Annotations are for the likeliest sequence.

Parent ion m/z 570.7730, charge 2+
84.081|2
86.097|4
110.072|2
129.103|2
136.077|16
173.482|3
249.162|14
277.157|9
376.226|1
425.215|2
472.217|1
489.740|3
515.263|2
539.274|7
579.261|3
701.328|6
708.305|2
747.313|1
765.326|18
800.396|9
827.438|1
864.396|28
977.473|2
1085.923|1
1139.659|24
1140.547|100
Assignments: y4 = 579.261; y5 +E = 708.305; y6 +G = 765.326; y7 +V = 864.396; y8 +L = 977.473; b2 +YL = 277.157; b3 +V = 376.226; y4-CH4SO = 515.263; y6-CH4SO = 701.328; y6-H2O = 747.313; y7-CH4SO = 800.396; a2 = 249.162; precursor = 1140.547; GEER internal = 472.217; imm. L/I = 86.097; imm. Y = 136.077
Peptide matches:
1. YLVGEERQM(ox) (confident, 99%)
PTMs: oxidation on M9
Chemical formula: C48H77N13O17S
Monoisotopic mass: 1139.5281 Da
Explained intensity: 82%
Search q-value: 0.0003
Protein match: RE1-silencing transcription factor (REST, Q13127)
Residues: 65-73
Taxon: Homo sapiens

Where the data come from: The sample under study is from Homo sapiens. Sample conditions: run type: fraction series; strain: SK-N-MC expressing HLA-A*02:01; material: cells; health: Ewing sarcoma; treatment: untreated; extract: HLA class I peptides (bb7.2 immunoprecipitation); fraction: 5. Protease digestion: not performed. The mass spectrometer used for acquisition was Orbitrap Fusion.